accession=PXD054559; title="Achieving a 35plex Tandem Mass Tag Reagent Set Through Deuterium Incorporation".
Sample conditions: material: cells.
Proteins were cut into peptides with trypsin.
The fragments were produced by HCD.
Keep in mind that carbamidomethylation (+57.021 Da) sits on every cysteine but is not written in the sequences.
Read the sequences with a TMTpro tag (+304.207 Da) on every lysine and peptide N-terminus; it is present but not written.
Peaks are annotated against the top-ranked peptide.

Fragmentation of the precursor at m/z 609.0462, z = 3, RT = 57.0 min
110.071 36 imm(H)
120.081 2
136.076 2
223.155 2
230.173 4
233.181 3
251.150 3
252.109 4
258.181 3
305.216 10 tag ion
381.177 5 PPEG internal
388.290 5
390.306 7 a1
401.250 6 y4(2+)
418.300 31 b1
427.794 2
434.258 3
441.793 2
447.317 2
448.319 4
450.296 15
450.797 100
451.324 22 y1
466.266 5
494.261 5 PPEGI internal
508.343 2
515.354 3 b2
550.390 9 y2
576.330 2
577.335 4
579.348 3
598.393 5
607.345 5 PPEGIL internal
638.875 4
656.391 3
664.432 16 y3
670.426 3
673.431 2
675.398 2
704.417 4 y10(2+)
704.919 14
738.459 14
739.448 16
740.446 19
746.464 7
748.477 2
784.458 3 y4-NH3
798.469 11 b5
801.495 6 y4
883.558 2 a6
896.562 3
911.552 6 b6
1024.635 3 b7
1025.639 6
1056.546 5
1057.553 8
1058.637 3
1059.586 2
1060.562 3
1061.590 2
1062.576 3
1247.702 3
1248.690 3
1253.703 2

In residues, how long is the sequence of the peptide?
Residues: 11.

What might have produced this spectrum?
LPPEGILHNVK
Conf.: 0.99
Could also be: none close

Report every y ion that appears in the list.
y1, y2, y3, y4 and y10.

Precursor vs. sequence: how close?
Taking 609.0446 as the calculated m/z, the error equals +2.7 ppm.

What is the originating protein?
Intermembrane lipid transfer protein VPS13D (VPS13D, Q5THJ4), residues 1846 to 1856.

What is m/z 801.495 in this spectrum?
Ion y4 is the peak at m/z 801.495: the last 4 residues (HNVK), charge 1+.